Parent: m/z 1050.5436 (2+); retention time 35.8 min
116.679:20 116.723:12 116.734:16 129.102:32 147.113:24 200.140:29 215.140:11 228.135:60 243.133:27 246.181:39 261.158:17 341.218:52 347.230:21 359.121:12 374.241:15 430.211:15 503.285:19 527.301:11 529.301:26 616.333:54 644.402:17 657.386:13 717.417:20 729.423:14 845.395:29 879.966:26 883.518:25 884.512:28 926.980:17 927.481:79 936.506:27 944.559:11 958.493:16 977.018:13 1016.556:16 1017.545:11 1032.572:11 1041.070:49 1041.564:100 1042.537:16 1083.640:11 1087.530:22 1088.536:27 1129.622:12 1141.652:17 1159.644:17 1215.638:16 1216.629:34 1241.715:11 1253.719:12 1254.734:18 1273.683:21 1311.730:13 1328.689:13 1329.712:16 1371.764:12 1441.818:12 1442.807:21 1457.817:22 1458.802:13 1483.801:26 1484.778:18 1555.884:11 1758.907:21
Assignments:
y1-H2O 129.102
y1 147.113
a2 215.140
b2 243.133
y2 261.158
QDD internal 359.121
y3 374.241
y4 503.285
y6 717.417
y8 944.559
y17-H2O++ 977.018
y9-NH3 1041.564
y10 1159.644
y11 1273.683
y13-H2O 1483.801
y13-NH3 1484.778
Rank 1: ELIQDDLNTNNLTLELNK
Confidence in the match: firm, 99%
Calculated mass: 2099.0746 Da
Mass error: -0.9 ppm
Share of listed intensity explained: 26%
Bond coverage: 9 of 17
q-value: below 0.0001
Source protein: Lipid-A-disaccharide synthase (Celly_0786, F0RCE1)
Position in protein: 315-332
Taxon: Cellulophaga lytica
Precursor neutral mass: 2099.073 Da

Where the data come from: Species listed for the study: Cellulophaga lytica and Pseudosulfitobacter pseudonitzschiae. Sample details: material: cells from agar colonies; medium: RMAR agar (1.2% agar). Digestion was done with trypsin. Instrument = Orbitrap Exploris 480; fragmentation = HCD.